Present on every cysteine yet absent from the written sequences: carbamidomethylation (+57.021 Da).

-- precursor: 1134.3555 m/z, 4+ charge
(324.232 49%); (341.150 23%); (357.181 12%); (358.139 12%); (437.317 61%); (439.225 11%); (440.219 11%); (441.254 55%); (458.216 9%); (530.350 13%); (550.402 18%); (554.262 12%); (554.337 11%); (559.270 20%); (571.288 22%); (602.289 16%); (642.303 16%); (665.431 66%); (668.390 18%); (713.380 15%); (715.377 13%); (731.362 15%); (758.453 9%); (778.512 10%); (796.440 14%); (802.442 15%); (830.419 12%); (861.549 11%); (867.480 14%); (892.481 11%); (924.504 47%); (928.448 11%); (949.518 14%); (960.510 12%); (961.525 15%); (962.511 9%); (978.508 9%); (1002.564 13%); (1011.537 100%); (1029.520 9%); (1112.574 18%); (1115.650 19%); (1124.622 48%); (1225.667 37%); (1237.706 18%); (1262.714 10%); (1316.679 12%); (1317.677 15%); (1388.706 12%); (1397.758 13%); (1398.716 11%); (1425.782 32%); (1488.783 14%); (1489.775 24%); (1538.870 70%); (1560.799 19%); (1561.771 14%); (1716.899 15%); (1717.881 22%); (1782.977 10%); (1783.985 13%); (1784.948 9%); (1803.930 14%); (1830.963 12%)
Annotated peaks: none made
Assignment: no peptide assigned
Measured neutral mass: 4533.393 Da

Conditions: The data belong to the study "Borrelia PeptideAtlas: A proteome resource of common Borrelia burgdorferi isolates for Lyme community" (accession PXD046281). The specimen is from Borreliella burgdorferi. Sample conditions: strain: B31; time: stationary phase; method: Q Exactive.